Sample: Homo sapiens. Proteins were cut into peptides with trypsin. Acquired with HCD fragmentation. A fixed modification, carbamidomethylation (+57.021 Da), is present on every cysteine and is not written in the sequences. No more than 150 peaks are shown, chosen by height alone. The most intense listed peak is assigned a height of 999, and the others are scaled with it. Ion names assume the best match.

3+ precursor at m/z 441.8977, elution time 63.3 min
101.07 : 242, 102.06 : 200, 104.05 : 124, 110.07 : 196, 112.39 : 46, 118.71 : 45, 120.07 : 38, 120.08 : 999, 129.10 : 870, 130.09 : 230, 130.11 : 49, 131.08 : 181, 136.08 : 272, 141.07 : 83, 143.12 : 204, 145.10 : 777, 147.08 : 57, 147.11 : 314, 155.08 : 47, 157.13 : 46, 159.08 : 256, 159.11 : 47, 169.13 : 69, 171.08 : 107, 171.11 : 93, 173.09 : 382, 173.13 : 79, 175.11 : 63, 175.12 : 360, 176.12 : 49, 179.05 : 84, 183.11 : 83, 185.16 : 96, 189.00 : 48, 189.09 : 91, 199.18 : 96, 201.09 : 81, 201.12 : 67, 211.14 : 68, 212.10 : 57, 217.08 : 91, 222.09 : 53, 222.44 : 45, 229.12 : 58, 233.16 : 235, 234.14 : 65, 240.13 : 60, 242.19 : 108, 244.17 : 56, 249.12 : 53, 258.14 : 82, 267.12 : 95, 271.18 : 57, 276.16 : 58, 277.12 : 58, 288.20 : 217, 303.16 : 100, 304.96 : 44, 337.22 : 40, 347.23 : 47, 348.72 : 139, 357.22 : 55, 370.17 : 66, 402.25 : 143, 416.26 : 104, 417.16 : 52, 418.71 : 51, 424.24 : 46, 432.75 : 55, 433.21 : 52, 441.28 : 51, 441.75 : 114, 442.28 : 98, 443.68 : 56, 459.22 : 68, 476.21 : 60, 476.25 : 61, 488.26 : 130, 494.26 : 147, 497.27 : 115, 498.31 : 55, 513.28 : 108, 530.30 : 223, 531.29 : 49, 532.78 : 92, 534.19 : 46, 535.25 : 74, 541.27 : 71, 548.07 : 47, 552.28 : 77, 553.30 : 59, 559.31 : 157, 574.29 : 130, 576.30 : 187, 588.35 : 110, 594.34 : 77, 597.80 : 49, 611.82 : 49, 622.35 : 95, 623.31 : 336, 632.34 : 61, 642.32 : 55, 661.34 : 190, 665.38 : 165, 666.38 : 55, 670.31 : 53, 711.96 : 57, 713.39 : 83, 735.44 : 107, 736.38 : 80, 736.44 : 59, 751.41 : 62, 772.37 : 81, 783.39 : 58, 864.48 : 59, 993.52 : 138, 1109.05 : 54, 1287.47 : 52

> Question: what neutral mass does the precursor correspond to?
1322.671 Da. Working: subtract the proton mass 1.00728 from the m/z, then multiply by 3.

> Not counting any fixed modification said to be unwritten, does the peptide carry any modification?
No, there is none to report.

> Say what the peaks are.
- y1 +K, 147.11
- y2 +E, 276.16
- y4 +AF, 494.26
- y5 +K, 622.35
- y6 +I, 735.44
- y7 +E, 864.48
- y7++, 432.75
- y8 +E, 993.52
- y8++, 497.27
- y9++ +A, 532.78
- y10++ +S, 576.30
- y11++ +A, 611.82
- b2 +TA, 173.09
- y1-H2O, 129.10
- y1-NH3, 130.09
- y2-H2O, 258.14
- y4-H2O, 476.25
- y8-H2O++, 488.26
- b2-H2O, 155.08
- a2, 145.10
- SAEE internal, 417.16
- immonium E, 102.06
- immonium F, 120.08
- y1-H2O isotope, 130.11
- y6 isotope, 736.44

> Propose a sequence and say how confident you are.
TASAEEIKAFEK
ID confidence: 99%

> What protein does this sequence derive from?
Phospholipase A-2-activating protein (PLAA, Q9Y263), residues 304 to 315.

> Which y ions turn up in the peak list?
y1, y2, y4, y5, y6, y7, y8, y9, y10 and y11.

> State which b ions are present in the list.
b2.

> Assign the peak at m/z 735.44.
m/z 735.44 is y6: the last 6 residues (IKAFEK), charge 1+.